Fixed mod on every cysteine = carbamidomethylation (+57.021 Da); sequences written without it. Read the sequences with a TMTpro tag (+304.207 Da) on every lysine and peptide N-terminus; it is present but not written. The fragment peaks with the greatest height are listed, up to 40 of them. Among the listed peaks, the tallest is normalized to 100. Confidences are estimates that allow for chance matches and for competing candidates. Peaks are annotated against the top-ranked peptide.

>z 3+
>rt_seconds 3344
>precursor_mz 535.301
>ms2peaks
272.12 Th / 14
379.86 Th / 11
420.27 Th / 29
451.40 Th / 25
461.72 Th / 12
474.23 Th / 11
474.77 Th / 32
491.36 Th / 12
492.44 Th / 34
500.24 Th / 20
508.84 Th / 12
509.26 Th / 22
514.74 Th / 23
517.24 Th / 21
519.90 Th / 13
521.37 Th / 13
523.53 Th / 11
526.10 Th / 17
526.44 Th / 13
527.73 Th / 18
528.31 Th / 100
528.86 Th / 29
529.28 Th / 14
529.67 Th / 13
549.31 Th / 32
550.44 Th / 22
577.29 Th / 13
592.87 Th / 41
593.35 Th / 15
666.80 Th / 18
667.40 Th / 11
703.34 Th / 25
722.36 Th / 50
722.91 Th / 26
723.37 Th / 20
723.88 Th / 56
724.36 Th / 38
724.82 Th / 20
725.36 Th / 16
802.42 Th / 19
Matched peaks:
528.31,y9 2+
592.87,y10 2+
549.31,b2
420.27,b1
703.34,b4
451.40,y7 2+
802.42,b5 or y6
666.80,b9 2+
272.12,y2
521.37,a2
Peptide: DEPGVQFVRPR
Estimated probability: 0.99
Theoretical neutral mass: 1602.8803 Da
Intensity explained: 34%
Bond coverage: 4 of 10
Protein match: Membrane protein (KY5_4677, A0A291QE36)
Position in protein: 294-304
Observed mass: 1602.881 Da

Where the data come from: The material is from Streptomyces formicae. Conditions of this sample: material: whole-cell biomass; medium: SFM agar; time: 5 days growth. Peptides were generated by digestion with trypsin. Run on Orbitrap Eclipse, fragmented with CID. Fragment tolerance: 0.5 m/z.